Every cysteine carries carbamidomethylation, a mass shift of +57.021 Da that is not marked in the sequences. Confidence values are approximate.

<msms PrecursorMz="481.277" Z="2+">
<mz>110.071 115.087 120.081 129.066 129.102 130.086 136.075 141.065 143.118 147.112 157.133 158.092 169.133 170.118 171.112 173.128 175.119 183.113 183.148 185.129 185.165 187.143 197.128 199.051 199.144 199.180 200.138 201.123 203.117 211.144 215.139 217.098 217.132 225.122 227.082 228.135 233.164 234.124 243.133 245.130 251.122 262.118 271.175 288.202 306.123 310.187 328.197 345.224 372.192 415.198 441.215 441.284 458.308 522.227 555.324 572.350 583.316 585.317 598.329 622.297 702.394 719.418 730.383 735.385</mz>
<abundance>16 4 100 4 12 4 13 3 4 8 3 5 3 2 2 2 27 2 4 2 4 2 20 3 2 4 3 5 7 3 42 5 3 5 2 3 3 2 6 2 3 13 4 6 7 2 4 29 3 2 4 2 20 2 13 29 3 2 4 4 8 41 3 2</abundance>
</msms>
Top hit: ELFNLGIR - 99%
Modifications: none
Intensity explained: 67%
Backbone bonds with an ion: 6 of 7
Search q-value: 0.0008
Labelled peaks: 120.081 [imm. F], 143.118 [internal LG-CO], 158.092 [y1-NH3+], 171.112 [internal LG], 175.119 [y1+], 200.138 [internal NL-CO], 215.139 [a2+], 225.122 [b2-H2O+], 228.135 [internal NL], 234.124 [internal FN-CO], 243.133 [b2+], 262.118 [internal FN], 271.175 [y2-NH3+], 288.202 [y2+], 328.197 [y3-NH3+], 345.224 [y3+], 372.192 [b3-H2O+], 441.284 [y4-NH3+], 458.308 [y4+], 555.324 [y5-NH3+], 572.350 [y5+], 702.394 [y6-NH3+], 719.418 [y6+]

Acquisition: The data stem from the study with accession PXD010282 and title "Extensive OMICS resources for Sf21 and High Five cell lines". The study covers Spodoptera frugiperda and Trichoplusia ni. Experimental condition: strain: Sf21; material: cells; extract: tryptic peptides, high pH reversed-phase prefractionated; method: MaxQuant Andromeda peak list, HCD FTMS. Protease for the digest: trypsin. Where isotope peaks gave a fragment's charge, it was converted to its singly charged m/z.